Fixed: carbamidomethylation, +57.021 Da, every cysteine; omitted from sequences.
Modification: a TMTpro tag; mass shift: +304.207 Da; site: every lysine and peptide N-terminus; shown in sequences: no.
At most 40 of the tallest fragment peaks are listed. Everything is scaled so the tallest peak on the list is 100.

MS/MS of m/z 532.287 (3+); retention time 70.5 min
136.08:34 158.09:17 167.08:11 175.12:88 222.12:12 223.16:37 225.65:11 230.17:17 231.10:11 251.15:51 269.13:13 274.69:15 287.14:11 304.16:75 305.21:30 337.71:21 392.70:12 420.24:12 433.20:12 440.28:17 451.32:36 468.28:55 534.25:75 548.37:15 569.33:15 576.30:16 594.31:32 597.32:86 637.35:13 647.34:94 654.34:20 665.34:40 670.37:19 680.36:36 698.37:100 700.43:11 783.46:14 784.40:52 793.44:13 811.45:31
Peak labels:
Imm-Y	136.08
y1-NH3	158.09
y1	175.12
int. IH-CO	223.16
int. ET	231.10
int. IH	251.15
y2-NH3	287.14
y2	304.16
intact tag	305.21
y6²⁺	392.70
y3	433.20
a1	440.28
b1	468.28
y4	534.25
a2	569.33
b2	597.32
y5	647.34
a3	670.37
b3-H2O	680.36
b3	698.37
a4	783.46
y6	784.40
b4-H2O	793.44
b4	811.45
Proposed peptide: YETIHLTEER (high)
Calculated mass: 1593.8323 Da | Matched intensity: 77% | Bonds covered: 9 of 9 | Source protein: Activity-dependent neuroprotector homeobox protein (Adnp, Q9JKL8) | Protein positions: 937-946 | Organism: Rattus norvegicus | Observed mass: 1593.839 Da

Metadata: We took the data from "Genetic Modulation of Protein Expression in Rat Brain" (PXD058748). The sample was prepared from Rattus norvegicus. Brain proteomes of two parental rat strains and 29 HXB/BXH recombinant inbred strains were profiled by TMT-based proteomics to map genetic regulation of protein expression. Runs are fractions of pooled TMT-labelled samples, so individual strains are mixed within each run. Recorded for this sample: material: whole brain. Digestion: trypsin. The mass spectrometer used was Orbitrap Fusion, with HCD as the fragmentation method.